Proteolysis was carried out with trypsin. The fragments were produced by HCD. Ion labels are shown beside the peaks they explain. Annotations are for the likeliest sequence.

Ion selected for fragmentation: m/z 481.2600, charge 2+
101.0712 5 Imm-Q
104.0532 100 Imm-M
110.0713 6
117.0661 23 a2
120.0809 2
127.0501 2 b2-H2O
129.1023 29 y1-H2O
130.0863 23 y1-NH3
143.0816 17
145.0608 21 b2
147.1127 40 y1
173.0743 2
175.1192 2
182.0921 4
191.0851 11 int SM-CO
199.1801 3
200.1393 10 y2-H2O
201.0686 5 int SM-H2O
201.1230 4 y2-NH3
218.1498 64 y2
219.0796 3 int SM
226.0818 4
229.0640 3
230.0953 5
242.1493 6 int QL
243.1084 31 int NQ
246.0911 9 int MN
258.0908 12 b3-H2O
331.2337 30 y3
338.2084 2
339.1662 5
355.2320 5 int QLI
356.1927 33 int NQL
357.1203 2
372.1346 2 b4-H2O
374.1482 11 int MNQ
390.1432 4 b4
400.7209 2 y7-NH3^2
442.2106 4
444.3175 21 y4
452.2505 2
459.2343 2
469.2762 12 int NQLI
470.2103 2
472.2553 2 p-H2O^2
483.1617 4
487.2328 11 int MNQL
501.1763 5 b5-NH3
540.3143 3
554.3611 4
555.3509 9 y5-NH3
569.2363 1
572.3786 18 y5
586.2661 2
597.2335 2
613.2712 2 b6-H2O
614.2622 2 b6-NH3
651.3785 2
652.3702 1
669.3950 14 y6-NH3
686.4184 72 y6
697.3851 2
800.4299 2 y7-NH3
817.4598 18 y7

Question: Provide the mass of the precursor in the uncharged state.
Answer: Taking the proton mass 1.00728 off the m/z and then multiplying by 2 gives 960.505 Da.

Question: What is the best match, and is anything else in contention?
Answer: GSMNQLIAK (firm)

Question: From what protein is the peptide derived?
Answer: SUN domain-containing protein 5 (SUN5, Q8TC36), residues 160 to 168.

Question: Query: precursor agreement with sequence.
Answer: The computed m/z is 481.2604; the error is therefore -0.8 ppm.

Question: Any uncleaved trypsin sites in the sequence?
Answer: The peptide contains none.